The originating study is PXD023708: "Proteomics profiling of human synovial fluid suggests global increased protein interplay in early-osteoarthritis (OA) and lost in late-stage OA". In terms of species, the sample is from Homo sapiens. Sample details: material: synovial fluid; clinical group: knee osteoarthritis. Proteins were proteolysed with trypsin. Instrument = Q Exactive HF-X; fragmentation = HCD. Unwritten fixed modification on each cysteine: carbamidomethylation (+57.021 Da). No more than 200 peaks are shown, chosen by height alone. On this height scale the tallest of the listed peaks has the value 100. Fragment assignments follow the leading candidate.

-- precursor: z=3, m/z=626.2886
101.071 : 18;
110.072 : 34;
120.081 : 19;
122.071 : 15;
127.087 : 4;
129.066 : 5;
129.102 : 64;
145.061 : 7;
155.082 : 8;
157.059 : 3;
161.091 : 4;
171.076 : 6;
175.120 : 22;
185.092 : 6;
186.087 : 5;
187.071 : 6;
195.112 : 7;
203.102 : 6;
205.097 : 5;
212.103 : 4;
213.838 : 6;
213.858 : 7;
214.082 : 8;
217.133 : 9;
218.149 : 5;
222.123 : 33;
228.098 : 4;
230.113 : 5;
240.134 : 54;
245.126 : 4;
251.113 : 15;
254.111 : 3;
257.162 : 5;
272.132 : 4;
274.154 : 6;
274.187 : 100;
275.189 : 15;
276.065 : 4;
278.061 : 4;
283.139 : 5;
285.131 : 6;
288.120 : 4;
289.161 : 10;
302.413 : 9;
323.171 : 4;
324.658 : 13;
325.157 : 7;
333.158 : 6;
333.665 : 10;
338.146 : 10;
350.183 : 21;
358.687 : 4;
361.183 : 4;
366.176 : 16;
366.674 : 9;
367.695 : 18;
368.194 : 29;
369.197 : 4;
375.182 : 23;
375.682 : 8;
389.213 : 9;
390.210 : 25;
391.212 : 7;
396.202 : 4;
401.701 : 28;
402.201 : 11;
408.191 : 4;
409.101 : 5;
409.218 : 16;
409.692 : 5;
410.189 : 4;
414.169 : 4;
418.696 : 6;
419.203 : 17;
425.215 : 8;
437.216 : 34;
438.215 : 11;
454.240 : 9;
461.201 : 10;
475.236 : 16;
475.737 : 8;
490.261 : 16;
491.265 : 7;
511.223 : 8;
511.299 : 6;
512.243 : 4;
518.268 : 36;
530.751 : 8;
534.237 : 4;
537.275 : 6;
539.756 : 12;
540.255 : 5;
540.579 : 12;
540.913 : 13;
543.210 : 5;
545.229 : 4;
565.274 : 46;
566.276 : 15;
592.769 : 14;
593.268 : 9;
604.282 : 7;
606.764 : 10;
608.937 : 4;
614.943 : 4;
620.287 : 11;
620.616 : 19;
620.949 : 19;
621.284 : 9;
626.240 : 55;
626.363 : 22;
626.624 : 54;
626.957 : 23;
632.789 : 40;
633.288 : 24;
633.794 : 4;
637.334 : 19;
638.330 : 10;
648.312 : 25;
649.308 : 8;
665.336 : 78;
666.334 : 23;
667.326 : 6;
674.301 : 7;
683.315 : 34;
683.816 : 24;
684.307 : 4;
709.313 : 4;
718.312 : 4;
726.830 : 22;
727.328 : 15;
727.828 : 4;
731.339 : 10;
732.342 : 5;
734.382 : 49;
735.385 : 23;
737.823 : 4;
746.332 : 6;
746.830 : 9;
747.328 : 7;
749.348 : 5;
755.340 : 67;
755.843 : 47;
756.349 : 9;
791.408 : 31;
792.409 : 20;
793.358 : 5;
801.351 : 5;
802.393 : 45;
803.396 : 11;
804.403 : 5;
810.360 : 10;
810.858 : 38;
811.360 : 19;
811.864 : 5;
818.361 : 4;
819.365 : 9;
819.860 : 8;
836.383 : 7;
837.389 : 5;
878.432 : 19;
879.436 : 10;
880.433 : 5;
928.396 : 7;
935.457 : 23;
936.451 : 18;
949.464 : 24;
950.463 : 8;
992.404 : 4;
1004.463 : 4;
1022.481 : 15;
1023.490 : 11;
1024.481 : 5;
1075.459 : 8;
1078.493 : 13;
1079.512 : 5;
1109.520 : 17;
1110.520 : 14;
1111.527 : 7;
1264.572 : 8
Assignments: y1 = 175.120; y3 = 289.161; y4 = 390.210; y5 = 518.268; y6 = 665.336; y7 = 802.393; y7²⁺ = 401.701; y8 = 949.464; y8²⁺ = 475.236; y9²⁺ = 539.756; y10²⁺ = 604.282; y11 = 1264.572; y11²⁺ = 632.789; y12²⁺ = 683.315; y13²⁺ = 726.830; y14²⁺ = 755.340; y15²⁺ = 819.365; b2 = 240.134; b3 = 368.194; b4 = 425.215; b5 = 512.243; b9 = 928.396; b10 = 1075.459; b11²⁺ = 606.764; y3-NH3 = 272.132; y6-NH3 = 648.312; y6-NH3²⁺ = 324.658; y9-H2O²⁺ = 530.751; y12-H2O²⁺ = 674.301; y13-NH3²⁺ = 718.312; y14-H2O²⁺ = 746.332; y14-NH3²⁺ = 746.830; y15-H2O²⁺ = 810.360; y15-NH3²⁺ = 810.858; b2-H2O = 222.123; b3-H2O = 350.183; b4-NH3 = 408.191; prec-H2O³⁺ = 620.287; prec-NH3³⁺ = 620.616; int GS = 145.061; int QG = 186.087; int GE = 187.071; int QT-H2O = 212.103; int QT = 230.113; int KQ = 257.162; int TGE = 288.120; Q immonium = 101.071; H immonium = 110.072; F immonium = 120.081; y6-NH3²⁺ 13C = 325.157; b3 13C = 369.197; y4 13C = 391.212; y7²⁺ 13C = 402.201; y8²⁺ 13C = 475.737; y9²⁺ 13C = 540.255; prec-NH3³⁺ 13C = 620.949; prec-NH3³⁺ 13C2 = 621.284; y11²⁺ 13C = 633.288; y11²⁺ 13C2 = 633.794; y6 13C = 666.334; y12²⁺ 13C = 683.816; y13²⁺ 13C = 727.328; y13²⁺ 13C2 = 727.828; y14-NH3²⁺ 13C = 747.328; y14²⁺ 13C = 755.843; y14²⁺ 13C2 = 756.349; y7 13C = 803.396; y7 13C2 = 804.403; y15-NH3²⁺ 13C = 811.360; y15-NH3²⁺ 13C2 = 811.864; y15²⁺ 13C = 819.860; y8 13C = 950.463
Shortlist:
* (pyro)-QKQGSTGEEFHFQTGGR (confident, 99%)
Elemental formula: C80H117N25O28; Intensity explained: 48%; From protein: Fibroblast growth factor-binding protein 2 (FGFBP2, Q9BYJ0); Species: Homo sapiens; Precursor neutral mass: 1875.844 Da; Order taken from the database: Q1-K2